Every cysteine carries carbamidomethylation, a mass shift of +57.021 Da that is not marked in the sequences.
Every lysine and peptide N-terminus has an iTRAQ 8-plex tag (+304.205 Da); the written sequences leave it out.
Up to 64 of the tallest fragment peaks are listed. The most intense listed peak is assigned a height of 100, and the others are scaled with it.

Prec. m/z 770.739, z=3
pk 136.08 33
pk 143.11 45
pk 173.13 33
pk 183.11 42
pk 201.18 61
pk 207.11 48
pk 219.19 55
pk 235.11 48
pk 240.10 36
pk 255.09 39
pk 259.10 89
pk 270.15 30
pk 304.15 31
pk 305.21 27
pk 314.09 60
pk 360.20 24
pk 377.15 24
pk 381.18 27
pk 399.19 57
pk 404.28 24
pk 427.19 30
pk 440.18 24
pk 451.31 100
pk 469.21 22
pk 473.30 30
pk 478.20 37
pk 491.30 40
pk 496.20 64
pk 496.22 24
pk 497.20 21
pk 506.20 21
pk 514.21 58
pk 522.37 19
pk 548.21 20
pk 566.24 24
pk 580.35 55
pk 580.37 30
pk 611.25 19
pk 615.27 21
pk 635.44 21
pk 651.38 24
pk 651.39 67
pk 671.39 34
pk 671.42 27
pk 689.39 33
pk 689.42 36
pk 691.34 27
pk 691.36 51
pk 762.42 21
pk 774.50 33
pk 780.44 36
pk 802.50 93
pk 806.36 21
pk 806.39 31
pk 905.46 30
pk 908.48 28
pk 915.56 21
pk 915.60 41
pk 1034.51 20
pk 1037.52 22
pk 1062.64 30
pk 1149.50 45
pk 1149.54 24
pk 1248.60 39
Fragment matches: 305.21 is cleaved tag | 360.20 is y3+ | 404.28 is b1+ | 473.30 is b2-H2O+ | 491.30 is b2+ | 671.39 is b4-H2O+ | 671.42 is int. PTIIFV | 689.42 is b4+ | 691.36 is y6+ | 802.50 is b5+ | 806.39 is y7+ | 905.46 is y8+ | 915.60 is b6+ | 1034.51 is y9+ | 1062.64 is b7+ | 1149.54 is y10+ | 1248.60 is y11+
Likeliest peptide: VSPTIIFVDEVDSMLGQR [very strong]
Intensity explained: 26% | Order not shown by the fragments: P3-T4, S13-L15, G16-R18

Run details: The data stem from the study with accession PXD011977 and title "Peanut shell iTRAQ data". Taxon: Arachis hypogaea. The sample: run type: fraction series; material: shell; extract: high-pH reversed-phase peptide fraction; itraq channels: mixed treatment conditions. Digestion enzyme: trypsin. These spectra were measured on TripleTOF 5600.